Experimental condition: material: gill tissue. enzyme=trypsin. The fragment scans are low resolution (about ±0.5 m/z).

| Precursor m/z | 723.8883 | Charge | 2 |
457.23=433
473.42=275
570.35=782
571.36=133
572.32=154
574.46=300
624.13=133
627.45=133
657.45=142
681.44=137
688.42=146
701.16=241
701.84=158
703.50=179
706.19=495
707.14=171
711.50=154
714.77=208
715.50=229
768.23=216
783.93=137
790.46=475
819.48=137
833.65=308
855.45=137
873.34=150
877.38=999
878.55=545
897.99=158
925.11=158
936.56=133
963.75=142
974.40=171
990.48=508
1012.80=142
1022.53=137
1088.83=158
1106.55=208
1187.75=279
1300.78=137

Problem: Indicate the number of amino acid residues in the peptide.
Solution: The peptide has 13 residues.

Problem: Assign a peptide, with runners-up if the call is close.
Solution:
- DLLDISSETNVLK (high)

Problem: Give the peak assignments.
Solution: b4 = 457.23, y4 = 473.42, b5 = 570.35, b5 M+1 = 571.36, y5 = 574.46, b6 = 657.45, y6 = 703.50, precursor-H2O 2+ = 714.77, y7 = 790.46, b8-H2O = 855.45, b8 = 873.34, y8 = 877.38, y8 M+1 = 878.55, b9 = 974.40, y9 = 990.48, b11 = 1187.75, b12 = 1300.78

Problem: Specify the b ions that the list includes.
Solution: b4, b5, b6, b8, b9, b11 and b12.